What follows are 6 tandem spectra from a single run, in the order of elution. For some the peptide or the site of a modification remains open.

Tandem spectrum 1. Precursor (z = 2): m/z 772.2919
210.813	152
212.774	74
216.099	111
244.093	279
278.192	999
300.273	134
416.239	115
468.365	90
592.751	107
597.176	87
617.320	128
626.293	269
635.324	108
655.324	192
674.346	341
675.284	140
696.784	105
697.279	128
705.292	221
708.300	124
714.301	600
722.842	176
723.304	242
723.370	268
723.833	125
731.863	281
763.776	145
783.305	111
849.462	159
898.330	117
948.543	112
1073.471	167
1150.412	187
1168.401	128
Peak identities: y2 +PR[Label:13C(6)] at 278.192, b2 +NE at 244.093, b8 at 898.330, y6-H3PO4 at 635.324, y10-H3PO4 at 1073.471, b11-H3PO4 at 1168.401, a2 at 216.099, precursor-H3PO4++ at 723.304, precursor-NH3++ at 763.776
Peptide call: NEEDEGHSNSS[Phospho]PR[Label:13C(6)]
Confidence: moderate
Alternative assignments: n/a
Neutral mass: 1542.569 Da

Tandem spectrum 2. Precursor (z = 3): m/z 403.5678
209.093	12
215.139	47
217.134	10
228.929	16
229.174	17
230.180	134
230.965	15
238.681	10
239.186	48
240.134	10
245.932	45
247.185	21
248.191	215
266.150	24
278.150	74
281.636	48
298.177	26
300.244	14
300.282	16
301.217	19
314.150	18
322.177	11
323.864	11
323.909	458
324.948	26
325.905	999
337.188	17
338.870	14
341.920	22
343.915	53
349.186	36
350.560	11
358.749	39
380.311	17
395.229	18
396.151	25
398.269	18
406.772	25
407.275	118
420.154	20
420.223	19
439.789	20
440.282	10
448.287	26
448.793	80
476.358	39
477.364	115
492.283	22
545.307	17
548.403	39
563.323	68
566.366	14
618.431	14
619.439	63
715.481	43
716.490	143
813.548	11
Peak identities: y2 +PK[Label:2H(4)] at 248.191, y3 +K[Label:2H(4)] at 380.311, y4 +P at 477.364, y4++ at 239.186, y5 +A at 548.403, y6 +A at 619.439, y7 +P at 716.490, y7++ at 358.749, y8 +P at 813.548, y8++ at 407.275, b2 +TI at 215.139, b3 +T[Phospho] at 396.151, y2-H2O at 230.180, y9-H3PO4++ at 448.793, b3-H3PO4 at 298.177, b4-H3PO4 at 395.229, b5-H3PO4 at 492.283, b6-H3PO4 at 563.323, int. PAA at 240.134, int. PPA at 266.150, int. APK[Label:2H(4)] at 301.217, int. PPAA at 337.188, int. APK[Label:2H(4)]P at 398.269
Peptide call: TIT[Phospho]PPAAPK[Label:2H(4)]PK[Label:2H(4)]
Confidence: very high
Alternative assignments: n/a
PTMs: phosphorylation on T3, a SILAC label on K9 and a SILAC label on K11 | Molecular formula: C52H82[2H]8N13O17P | Share of listed intensity explained: 37% | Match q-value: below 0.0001 | Neutral mass: 1207.682 Da

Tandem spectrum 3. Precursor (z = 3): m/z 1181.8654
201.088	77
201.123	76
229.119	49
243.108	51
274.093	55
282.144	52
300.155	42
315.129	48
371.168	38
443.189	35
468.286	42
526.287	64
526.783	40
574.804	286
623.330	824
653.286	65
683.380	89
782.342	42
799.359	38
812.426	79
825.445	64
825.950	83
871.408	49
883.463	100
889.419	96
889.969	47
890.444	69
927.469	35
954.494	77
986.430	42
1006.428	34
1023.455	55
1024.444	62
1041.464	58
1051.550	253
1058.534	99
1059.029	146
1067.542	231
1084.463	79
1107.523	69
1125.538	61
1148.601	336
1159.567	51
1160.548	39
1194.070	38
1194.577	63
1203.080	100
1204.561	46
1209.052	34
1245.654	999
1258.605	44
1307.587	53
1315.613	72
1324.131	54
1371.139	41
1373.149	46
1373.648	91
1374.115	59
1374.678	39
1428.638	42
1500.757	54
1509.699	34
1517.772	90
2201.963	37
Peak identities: y4 at 468.286, y6 +SQ at 683.380, y7 +E at 812.426, y8 +A at 883.463, y9 +A at 954.494, y10 +P at 1051.550, y11 +P at 1148.601, y11++ at 574.804, y12 +P at 1245.654, y12++ at 623.330, y15 +GSQ at 1517.772, y16++ +K[Label:2H(4)] at 825.445, y17++ +E at 889.969, y20++ +PEE at 1067.542, b2 +EV at 229.119, b3 +A at 300.155, b7 at 799.359, b9 +NQ at 1041.464, y15-NH3 at 1500.757, y20-H2O++ at 1058.534, y20-NH3++ at 1059.029, y22-H3PO4++ at 1159.567, y23-H3PO4++ at 1203.080, y24-NH3++ at 1307.587, y25-H3PO4++ at 1324.131, y26-NH3++ at 1428.638, b3-H2O at 282.144, b6-H2O at 653.286, b7-NH3 at 782.342, b9-H2O at 1023.455, b9-NH3 at 1024.444, a2 at 201.123, int. AE at 201.088, int. NQ at 243.108, int. AEN at 315.129, int. NQQ at 371.168, int. AENQ at 443.189, y16++ iso1 at 825.950
Peptide call: EVAENQQNQSS[Phospho]DPEEEK[Label:2H(4)]GSQPPPAAESQSSLR[Label:13C(6)]
Confidence: high
Alternative assignments: EVAENQQNQS[Phospho]SDPEEEK[Label:2H(4)]GSQPPPAAESQSSLR[Label:13C(6)] [very low]
The fragments leave the site open.
PTMs: phosphorylation on S11, a SILAC label on K17 and a heavy SILAC label on R32 | Molecular formula: C133[13C]6H218[2H]4N43O63P | Share of listed intensity explained: 78% | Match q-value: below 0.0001 | Neutral mass: 3542.574 Da

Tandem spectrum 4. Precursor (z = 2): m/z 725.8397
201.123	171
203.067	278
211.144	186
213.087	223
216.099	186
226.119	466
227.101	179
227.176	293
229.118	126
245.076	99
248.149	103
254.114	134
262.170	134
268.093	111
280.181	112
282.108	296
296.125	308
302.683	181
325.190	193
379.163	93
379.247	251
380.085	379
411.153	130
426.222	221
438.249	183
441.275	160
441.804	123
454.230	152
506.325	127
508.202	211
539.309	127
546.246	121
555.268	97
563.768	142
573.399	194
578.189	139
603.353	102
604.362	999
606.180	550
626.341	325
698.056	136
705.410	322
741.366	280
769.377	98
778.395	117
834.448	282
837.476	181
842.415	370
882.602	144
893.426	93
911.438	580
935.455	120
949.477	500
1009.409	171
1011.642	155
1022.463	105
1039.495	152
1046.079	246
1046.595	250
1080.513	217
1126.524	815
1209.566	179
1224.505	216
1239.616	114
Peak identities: y3 +NMR[Label:13C(6)] at 426.222, y4 +L at 539.309, y5 +S at 626.341, y6 +D at 741.366, y7 +T at 842.415, y8 +S[Phospho] at 1009.409, y10 +SQ at 1224.505, b2 +IL at 227.176, y8-H3PO4 at 911.438, y9-H3PO4 at 1039.495, y10-H3PO4 at 1126.524, y10-H3PO4++ at 563.768, y11-H3PO4 at 1239.616
Peptide call: ILSQS[Phospho]TDSLNMR[Label:13C(6)]
Confidence: very high
Alternative assignments: n/a
PTMs: phosphorylation on S5 and a heavy SILAC label on R12 | Molecular formula: C49[13C]6H98N17O24PS | Share of listed intensity explained: 26% | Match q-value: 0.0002 | Neutral mass: 1449.665 Da

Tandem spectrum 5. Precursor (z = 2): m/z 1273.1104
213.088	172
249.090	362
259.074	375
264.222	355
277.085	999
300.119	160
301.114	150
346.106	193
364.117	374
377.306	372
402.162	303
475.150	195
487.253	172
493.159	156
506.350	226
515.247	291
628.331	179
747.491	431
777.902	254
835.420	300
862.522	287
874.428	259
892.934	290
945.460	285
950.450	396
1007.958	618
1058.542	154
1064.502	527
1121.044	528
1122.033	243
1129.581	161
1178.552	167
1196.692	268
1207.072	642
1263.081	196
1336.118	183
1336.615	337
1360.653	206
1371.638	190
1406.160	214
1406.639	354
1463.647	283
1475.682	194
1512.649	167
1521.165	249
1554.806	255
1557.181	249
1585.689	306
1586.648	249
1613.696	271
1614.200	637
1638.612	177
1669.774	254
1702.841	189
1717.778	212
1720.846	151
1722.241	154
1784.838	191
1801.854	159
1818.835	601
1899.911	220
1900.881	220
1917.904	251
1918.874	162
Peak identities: y8 at 874.428, y9 +A at 945.460, y10 +L at 1058.542, y11 +A at 1129.581, y13 +AC[Carbamidomethyl] at 1360.653, y14 +D at 1475.682, y16 +NQ at 1717.778, y17 +T at 1818.835, y18 +V at 1917.904, b4 at 402.162, b5 +I at 515.247, b6 +L at 628.331, y17-H3PO4 at 1720.846, y18-NH3 at 1900.881, y18-H2O++ at 950.450, a5 at 487.253, int. DQG at 301.114
Peptide call: TDQGILVTNQDAC[Carbamidomethyl]ALASSVSS[Phospho]PVK[Label:2H(4)]
Confidence: low
Alternative assignments: TDQGILVTNQDAC[Carbamidomethyl]ALASSVS[Phospho]SPVK[Label:2H(4)] [very low]
The fragments leave the site open.
Neutral mass: 2544.206 Da

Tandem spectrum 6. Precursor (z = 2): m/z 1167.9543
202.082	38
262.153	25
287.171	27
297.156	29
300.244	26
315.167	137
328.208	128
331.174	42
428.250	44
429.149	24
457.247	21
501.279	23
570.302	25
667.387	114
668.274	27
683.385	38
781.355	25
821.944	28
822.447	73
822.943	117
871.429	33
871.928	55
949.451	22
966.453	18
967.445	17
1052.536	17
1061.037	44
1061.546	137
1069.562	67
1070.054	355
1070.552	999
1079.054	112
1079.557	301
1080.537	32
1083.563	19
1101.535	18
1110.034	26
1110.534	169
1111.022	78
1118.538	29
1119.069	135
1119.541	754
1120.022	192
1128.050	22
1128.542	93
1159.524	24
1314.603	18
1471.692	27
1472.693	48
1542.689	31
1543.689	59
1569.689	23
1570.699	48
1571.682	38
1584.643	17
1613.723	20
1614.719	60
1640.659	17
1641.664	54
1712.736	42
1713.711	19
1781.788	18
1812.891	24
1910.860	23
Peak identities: y2 +SR at 262.153, y3 +S[Phospho] at 429.149, b2 +NS at 202.082, b3 +L at 315.167, b4 +L at 428.250, y3-H3PO4 at 331.174, y5-H3PO4 at 501.279, y6-H3PO4 at 668.274, y7-H3PO4 at 781.355, b3-H2O at 297.156, a3 at 287.171
Peptide call: NSLLAGGDDDT[Phospho]MSVIS[Phospho]GIS[Phospho]SR
Confidence: low
Alternative assignments: NSLLAGGDDDTMS[Phospho]VIS[Phospho]GIS[Phospho]SR [very low]; NSLLAGGDDDT[Phospho]MSVIS[Phospho]GISS[Phospho]R [very low]
The fragments leave the site open.
Neutral mass: 2333.894 Da

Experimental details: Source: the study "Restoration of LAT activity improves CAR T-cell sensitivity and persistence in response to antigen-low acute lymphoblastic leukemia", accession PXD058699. The material is from Homo sapiens. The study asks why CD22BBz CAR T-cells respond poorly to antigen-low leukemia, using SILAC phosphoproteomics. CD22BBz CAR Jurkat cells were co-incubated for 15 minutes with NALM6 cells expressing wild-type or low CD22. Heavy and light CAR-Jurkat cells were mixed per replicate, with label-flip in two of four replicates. SDS/TCEP lysis, SP3 digestion with Lys-C/trypsin, TiO2 then Fe-NTA phosphopeptide enrichment, high-pH C18 fractionation into 12 concatenated fractions; SILAC (light/medium/heavy) analysed on Q Exactive HF-X. Sample conditions: strain: Jurkat (CD22BBz CAR clone) co-incubated with NALM6; material: cells; time: 15 min co-incubation; extract: phosphopeptides (TiO2 and Fe-NTA enrichment); fraction: high pH fraction 5. Digestion of the proteins employed trypsin. Mass spectrometer: Q Exactive HF-X. Fragmentation method: HCD.